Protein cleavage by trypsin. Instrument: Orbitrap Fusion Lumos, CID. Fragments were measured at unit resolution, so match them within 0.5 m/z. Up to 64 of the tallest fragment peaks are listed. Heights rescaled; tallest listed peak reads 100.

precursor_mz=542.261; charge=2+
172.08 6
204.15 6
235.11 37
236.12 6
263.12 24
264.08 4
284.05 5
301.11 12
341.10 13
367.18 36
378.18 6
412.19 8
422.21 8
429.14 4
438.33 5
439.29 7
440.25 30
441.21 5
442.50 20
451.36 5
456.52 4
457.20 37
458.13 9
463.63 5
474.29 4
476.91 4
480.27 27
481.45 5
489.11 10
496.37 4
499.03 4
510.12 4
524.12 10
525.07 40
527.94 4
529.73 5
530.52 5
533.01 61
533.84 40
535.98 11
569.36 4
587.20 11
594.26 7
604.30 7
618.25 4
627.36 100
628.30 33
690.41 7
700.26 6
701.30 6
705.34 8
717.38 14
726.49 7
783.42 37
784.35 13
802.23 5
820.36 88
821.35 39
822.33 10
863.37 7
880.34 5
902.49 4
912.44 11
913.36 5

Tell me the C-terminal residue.
The residue is lysine (K).

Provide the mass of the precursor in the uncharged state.
Multiplying (m/z − 1.00728) by 2 gives a neutral mass of 1082.507 Da.

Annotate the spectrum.
b2	172.08
y2	204.15
b3-NH3	284.05
b3	301.11
b4-NH3	341.10
y3	367.18
b5-H2O	439.29
b5	457.20
b5 isotope	458.13
y4	480.27
y4 isotope	481.45
parent-H2O++	533.01
b6-NH3	587.20
b6	604.30
y5	627.36
y5 isotope	628.30
b7-NH3	700.26
b7	717.38
y6	726.49
y7	783.42
y7 isotope	784.35
b8-NH3	863.37
b8	880.34
y8	912.44
y8 isotope	913.36

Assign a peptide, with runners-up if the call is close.
GNEGVFIM(+31.99)GK
Estimated confidence: strong